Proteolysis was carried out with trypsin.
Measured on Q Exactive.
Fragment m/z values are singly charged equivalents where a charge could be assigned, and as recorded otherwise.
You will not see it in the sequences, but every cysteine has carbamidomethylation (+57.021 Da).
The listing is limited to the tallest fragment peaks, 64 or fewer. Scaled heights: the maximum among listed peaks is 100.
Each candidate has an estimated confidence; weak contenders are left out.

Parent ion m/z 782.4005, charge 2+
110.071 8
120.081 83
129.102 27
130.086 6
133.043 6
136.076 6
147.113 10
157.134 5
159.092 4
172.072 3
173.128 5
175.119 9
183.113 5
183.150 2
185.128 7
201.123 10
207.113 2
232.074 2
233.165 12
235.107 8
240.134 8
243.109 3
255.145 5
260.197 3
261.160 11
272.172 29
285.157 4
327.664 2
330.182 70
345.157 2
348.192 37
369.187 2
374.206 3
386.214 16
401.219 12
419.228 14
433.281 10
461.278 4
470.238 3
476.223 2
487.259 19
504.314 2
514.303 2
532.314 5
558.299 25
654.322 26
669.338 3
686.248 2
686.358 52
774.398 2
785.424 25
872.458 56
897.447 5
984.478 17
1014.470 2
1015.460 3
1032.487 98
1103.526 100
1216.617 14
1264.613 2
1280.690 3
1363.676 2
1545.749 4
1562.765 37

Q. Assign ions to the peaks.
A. 120.08: immonium F; 133.04: immonium C(cam); 157.13: LA-CO internal; 173.13: a2; 175.12: y1; 183.11: b2-H2O; 185.13: LA internal; 201.12: b2; 207.11: SF-CO internal; 232.07: AC internal; 233.17: FL-CO internal; 235.11: SF internal; 255.15: y2-NH3; 261.16: FL internal; 272.17: y2; 330.18: b3-H2O; 345.16: LAC internal; 348.19: b3; 369.19: y3-NH3; 386.21: y3; 419.23: SFLA internal; 433.28: a4; 461.28: b4; 470.24: y4-NH3; 487.26: y4; 514.30: b5-H2O; 532.31: b5; 558.30: y5; 669.34: y6-NH3; 686.36: y6; 785.42: y7; 872.46: y8; 1014.47: y9-H2O; 1015.46: y9-NH3; 1032.49: y9; 1103.53: y10; 1216.62: y11; 1363.68: y12

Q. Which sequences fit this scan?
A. LSFLACSVQATNPR - firm, 99%

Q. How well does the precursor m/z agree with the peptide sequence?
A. Compared with the calculated m/z (782.4010), the error amounts to -0.7 ppm.